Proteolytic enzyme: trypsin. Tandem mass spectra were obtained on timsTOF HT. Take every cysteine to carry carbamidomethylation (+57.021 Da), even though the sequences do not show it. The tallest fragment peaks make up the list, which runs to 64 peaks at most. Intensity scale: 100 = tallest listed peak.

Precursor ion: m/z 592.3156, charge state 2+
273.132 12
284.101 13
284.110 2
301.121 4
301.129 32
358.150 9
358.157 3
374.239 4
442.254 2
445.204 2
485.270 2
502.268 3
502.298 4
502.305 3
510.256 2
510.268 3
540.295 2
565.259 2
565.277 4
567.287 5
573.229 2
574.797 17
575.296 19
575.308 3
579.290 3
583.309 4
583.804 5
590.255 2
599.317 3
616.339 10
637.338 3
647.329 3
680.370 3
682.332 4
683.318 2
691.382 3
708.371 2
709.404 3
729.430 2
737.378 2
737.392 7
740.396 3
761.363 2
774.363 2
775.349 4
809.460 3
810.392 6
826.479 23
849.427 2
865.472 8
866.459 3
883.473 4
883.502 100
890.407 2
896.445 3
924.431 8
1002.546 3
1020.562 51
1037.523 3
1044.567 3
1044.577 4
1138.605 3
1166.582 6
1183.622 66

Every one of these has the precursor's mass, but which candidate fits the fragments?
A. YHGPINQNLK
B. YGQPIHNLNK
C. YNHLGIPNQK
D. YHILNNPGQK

It is A, YHGPINQNLK. Counting the matched b and y ions gives 14 for A, 4 for B, 2 for C and 5 for D.

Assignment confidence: confident
Peak identities:
- 273.132: a2
- 301.129: b2
- 358.150: b3
- 374.239: y3
- 442.254: y8^2+
- 485.270: y4-17
- 502.268: y9-17^2+
- 502.298: y4
- 510.256: b9-18^2+
- 567.287: int(PINQN)
- 583.309: parent-18^2+
- 583.804: parent-17^2+
- 599.317: y5-17
- 616.339: y5
- 680.370: int(PINQNL)
- 682.332: b6
- 729.430: y6
- 809.460: y7-17
- 810.392: b7
- 826.479: y7
- 883.502: y8
- 924.431: b8
- 1020.562: y9
- 1037.523: b9
- 1183.622: parent